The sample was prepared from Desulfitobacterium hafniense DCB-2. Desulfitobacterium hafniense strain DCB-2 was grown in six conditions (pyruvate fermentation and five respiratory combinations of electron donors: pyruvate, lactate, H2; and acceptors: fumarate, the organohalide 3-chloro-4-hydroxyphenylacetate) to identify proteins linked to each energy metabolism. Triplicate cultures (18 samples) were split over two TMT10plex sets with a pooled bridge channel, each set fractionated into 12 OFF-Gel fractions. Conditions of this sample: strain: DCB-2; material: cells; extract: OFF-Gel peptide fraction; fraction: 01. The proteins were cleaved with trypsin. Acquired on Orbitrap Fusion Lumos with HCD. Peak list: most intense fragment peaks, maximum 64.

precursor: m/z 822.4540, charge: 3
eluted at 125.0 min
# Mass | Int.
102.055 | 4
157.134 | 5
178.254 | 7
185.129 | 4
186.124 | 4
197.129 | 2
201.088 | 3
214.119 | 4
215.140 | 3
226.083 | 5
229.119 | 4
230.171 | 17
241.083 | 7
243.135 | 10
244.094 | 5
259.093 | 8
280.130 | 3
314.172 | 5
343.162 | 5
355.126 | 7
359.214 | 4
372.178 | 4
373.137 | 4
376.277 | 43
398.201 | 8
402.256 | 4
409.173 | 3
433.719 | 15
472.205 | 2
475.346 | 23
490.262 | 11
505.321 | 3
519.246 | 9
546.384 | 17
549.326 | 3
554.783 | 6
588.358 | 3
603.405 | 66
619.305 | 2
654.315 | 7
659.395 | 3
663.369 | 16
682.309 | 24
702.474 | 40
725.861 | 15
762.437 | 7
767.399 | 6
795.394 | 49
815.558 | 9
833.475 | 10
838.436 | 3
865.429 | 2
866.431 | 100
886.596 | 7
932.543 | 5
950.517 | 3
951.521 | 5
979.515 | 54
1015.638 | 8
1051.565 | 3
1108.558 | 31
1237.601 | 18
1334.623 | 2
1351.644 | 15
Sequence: [TMT6plex]-EC[Carbamidomethyl]YLALEENVEAIVGAVK[TMT6plex] (very strong, 99%)
PTMs: a TMT 6/10/11-plex tag on the N-terminus, carbamidomethylation on C2 and a TMT 6/10/11-plex tag on K18
Formula: C104[13C]8H183N23[15N]2O34S
Theoretical neutral mass: 2464.3289 Da
Precursor error: +4.6 ppm
Matched intensity: 83%
Taxon: Desulfitobacterium hafniense
Neutral mass: 2464.340 Da
Assigned peaks: immonium E at 102.055; internal LA-CO at 157.134; internal LA at 185.129; internal NV-CO at 186.124; internal EA at 201.088; internal NV at 214.119; internal LE-CO at 215.140; internal EN-H2O at 226.083; internal VE at 229.119; tag ion at 230.171; internal EE-H2O at 241.083; internal LE at 243.135; internal EN at 244.094; internal EE at 259.093; internal ALE at 314.172; internal ENV at 343.162; internal EEN-H2O at 355.126; b1 at 359.214; internal LEE at 372.178; internal EEN at 373.137; y1 at 376.277; internal EENV at 472.205; y2 at 475.346; b2 at 519.246; y3 at 546.384; y4 at 603.405; a3 at 654.315; b3 at 682.309; y5 at 702.474; a4 at 767.399; b4 at 795.394; y6 at 815.558; a5 at 838.436; b5 at 866.431; y7 at 886.596; a6 at 951.521; b6 at 979.515; y8 at 1015.638; b7 at 1108.558; b8 at 1237.601; b9-NH3 at 1334.623; b9 at 1351.644
Likely interfering peptide: [TMT6plex]-TAFNVAVPVM[Oxidation]DGDQVLGVLTGSFAM[Oxidation]EK[TMT6plex] [z=4] - b2 at 402.256; y2 at 505.321; b3 at 549.326; b4 at 663.369; b5 at 762.437; b6 at 833.475; b7 at 932.543